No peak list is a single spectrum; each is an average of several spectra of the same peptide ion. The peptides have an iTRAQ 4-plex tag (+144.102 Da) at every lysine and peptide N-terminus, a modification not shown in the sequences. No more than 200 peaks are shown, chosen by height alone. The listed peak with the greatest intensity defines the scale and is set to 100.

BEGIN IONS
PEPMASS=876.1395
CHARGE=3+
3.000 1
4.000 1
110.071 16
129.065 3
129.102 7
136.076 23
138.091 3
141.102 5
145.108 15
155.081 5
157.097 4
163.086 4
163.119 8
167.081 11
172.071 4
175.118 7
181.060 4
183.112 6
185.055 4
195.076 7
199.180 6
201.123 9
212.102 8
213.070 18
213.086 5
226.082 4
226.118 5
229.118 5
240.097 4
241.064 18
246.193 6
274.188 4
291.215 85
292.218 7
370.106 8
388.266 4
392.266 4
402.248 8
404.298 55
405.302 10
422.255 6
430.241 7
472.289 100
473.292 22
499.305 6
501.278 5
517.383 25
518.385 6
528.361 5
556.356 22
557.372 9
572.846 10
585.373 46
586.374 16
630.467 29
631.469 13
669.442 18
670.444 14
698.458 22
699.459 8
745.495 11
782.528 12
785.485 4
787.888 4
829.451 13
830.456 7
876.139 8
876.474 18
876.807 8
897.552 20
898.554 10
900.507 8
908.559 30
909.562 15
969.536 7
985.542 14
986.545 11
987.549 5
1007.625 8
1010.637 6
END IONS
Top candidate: VLDIISDSYSNMHVYDLLIK (confidence 0.99)
Modifications: only the fixed ones
Chemical formula: C114[13C]6H192N26[15N]2O35S
Monoisotopic mass: 2625.3968 Da
Protein match: MATH and LRR domain-containing protein PFE0570w (PFE0570w, Q8I3Z1)
Species: Plasmodium falciparum
Residues the ladder does not order: V1-D3, S8-M12
Interpreted peaks: 472.289 b3, 291.215 y1, 404.298 y2, 585.373 b4, 908.559 y6, 630.467 y4, 517.383 y3, 136.076 imm. Y, 698.458 b5, 473.292 b3 isotope, 876.474 p+++ isotope, 110.071 imm. H, 586.374 b4 isotope, 909.562 y6 isotope, 145.108 cleaved tag, 631.469 y4 isotope, 745.495 y5, 572.846 y8++, 405.302 y2 isotope, 201.123 internal IS, 557.372 a4, 699.459 b5 isotope, 900.507 b7, 1007.625 y7, 876.139 p+++, 876.807 p+++ 2nd isotope, 292.218 y1 isotope, 969.536 b8-H2O, 183.112 internal IS-H2O, 518.385 y3 isotope, 229.118 internal LD, 785.485 b6, 274.188 y1-NH3

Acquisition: The origin of the sample is Plasmodium falciparum. Fragmentation = HCD.